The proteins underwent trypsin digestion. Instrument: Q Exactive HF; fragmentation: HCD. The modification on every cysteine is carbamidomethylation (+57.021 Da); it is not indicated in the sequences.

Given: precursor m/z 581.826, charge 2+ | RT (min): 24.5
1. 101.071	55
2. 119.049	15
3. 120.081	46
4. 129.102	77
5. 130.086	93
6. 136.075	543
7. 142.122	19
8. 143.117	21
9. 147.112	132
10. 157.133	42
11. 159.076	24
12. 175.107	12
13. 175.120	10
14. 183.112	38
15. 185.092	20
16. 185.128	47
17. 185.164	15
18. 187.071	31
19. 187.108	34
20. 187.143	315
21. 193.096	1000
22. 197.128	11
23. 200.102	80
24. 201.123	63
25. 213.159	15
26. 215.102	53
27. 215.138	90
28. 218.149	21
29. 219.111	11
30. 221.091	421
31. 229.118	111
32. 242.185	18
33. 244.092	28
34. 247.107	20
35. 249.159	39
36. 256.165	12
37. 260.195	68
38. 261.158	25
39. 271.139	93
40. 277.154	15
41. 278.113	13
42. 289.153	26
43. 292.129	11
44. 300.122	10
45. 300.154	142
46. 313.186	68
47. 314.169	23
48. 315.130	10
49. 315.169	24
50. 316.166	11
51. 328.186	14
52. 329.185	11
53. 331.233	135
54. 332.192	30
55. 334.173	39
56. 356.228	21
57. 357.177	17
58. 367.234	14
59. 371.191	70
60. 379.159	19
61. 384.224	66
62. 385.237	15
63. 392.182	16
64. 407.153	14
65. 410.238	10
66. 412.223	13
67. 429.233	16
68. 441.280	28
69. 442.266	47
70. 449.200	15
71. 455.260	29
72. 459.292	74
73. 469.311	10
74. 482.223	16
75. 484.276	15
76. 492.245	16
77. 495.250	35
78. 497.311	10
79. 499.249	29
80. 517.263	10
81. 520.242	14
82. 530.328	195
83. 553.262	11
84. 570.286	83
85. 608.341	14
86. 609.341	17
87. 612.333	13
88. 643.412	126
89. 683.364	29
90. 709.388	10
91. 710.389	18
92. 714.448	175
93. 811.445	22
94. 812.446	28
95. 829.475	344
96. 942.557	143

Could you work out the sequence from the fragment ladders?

Precursor: m/z 581.826; charge: 2+; neutral mass: 1161.637 Da.

y series, reading in from the C-terminus, initial value water plus a proton (19.018):
y1 147.112: +128.094 = K
y2 260.195: +113.083 = L/I
y3 331.233: +71.038 = A
y4 459.292: +128.059 = Q
y5 530.328: +71.036 = A
y6 643.412: +113.084 = L/I
y7 714.448: +71.036 = A
y8 829.475: +115.027 = D
y9 942.557: +113.082 = L/I
Last y -> MH+ (whole peptide): 220.09 = a gap that fits G + Y (order open)

The b ladder begins at 1.007 (a proton) and is read from the N-terminus:
b2 221.091: +220.084 = a gap that fits G + Y (order open)
b3 334.173: +113.082 = L/I
b4 449.200: +115.027 = D
b5 520.242: +71.042 = A

What the steps support is <gap 220.084>LDALAQALK; they leave the rest open. Mass does not tell L from I, so L stands for either.

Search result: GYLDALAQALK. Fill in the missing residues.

- GY: calculated 220.085, observed 220.084
Calculated mass 1161.639 Da; observed 1161.637 Da.

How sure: confident, 99%
Identified fragments:
- 101.071: imm Q
- 129.102: y1-H2O
- 130.086: y1-NH3
- 136.075: imm Y
- 147.112: y1
- 157.133: internal AL-CO
- 159.076: internal DA-CO
- 185.128: internal AL
- 187.071: internal DA
- 193.096: a2
- 200.102: internal AQ
- 201.123: internal LD-CO
- 221.091: b2
- 229.118: internal LD
- 242.185: y2-H2O
- 249.159: internal YL-CO
- 256.165: internal ALA
- 260.195: y2
- 271.139: internal AQA
- 277.154: internal YL
- 300.154: internal LDA
- 313.186: internal LAQ
- 316.166: b3-H2O
- 331.233: y3
- 334.173: b3
- 371.191: internal DALA
- 384.224: internal ALAQ
- 392.182: internal YLD
- 441.280: y4-H2O
- 442.266: y4-NH3
- 449.200: b4
- 459.292: y4
- 492.245: a5
- 520.242: b5
- 530.328: y5
- 643.412: y6
- 714.448: y7
- 812.446: y8-NH3
- 829.475: y8
- 942.557: y9